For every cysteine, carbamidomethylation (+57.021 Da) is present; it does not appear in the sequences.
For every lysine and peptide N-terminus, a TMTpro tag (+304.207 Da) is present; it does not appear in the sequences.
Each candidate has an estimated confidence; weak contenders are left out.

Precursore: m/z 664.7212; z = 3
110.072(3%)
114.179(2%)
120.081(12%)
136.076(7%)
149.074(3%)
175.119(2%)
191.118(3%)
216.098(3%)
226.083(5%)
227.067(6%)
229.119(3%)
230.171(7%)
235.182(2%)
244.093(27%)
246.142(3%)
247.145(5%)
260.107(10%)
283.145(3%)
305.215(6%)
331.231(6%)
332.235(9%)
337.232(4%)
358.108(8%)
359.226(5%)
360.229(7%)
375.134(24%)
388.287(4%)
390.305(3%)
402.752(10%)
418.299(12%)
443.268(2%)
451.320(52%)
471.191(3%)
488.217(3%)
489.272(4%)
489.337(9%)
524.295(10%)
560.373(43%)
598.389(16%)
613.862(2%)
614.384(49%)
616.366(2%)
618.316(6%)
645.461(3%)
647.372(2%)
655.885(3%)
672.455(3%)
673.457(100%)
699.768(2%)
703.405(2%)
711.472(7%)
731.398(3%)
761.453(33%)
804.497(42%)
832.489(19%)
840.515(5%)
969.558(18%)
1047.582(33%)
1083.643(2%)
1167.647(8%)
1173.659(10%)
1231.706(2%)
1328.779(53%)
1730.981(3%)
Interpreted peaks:
ion	m/z
b4	673.457
y1	451.320
y2	614.384
b3	560.373
b5	804.497
y3	761.453
b7	1047.582
internal QD	244.093
internal MQD	375.134
y4	832.489
b1	418.299
imm(F)	120.081
internal MQ	260.107
b2	489.337
imm(Y)	136.076
cleaved tag	305.215
internal LMQD	488.217
a1	390.305
internal DL	229.119
internal QD-CO	216.098
a4	645.461
b9	1231.706
Match: IAALMQDLAFYK (prob. 99%)
Modified residues: only the fixed ones
Formula: C81[13C]14H152N16[15N]4O23S
Calculated monoisotopic mass: 1991.1411 Da
Precursor mass error: +0.3 ppm
Intensity explained: 65%
Bond coverage: 10 of 11
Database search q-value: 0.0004
From protein: Zinc finger CCCH-type antiviral protein 1-like (LOC103051375, A0A9F5N5D7)
Taxon: Python bivittatus
Measured neutral mass: 1991.142 Da
Order not fixed by the main ion series: Q6-D7

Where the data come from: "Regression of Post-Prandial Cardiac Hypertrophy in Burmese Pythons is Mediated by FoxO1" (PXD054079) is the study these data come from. Taxon: Python bivittatus. The study asks how post-prandial cardiac hypertrophy in Burmese pythons regresses during fasting after a meal. Python ventricular tissue from several feeding timepoints (2 pythons per timepoint, 2 preparations per ventricle) was profiled by TMT-based proteomics alongside transcriptomics, and FoxO1 function was tested in cultured cardiomyocytes treated with post-fed python plasma. Experimental condition: material: heart ventricle tissue; mixed: pooled feeding timepoints (TMT multiplex). Protease: trypsin. Measured on Q Exactive HF-X. Note that fragments of known charge are reported as if singly charged.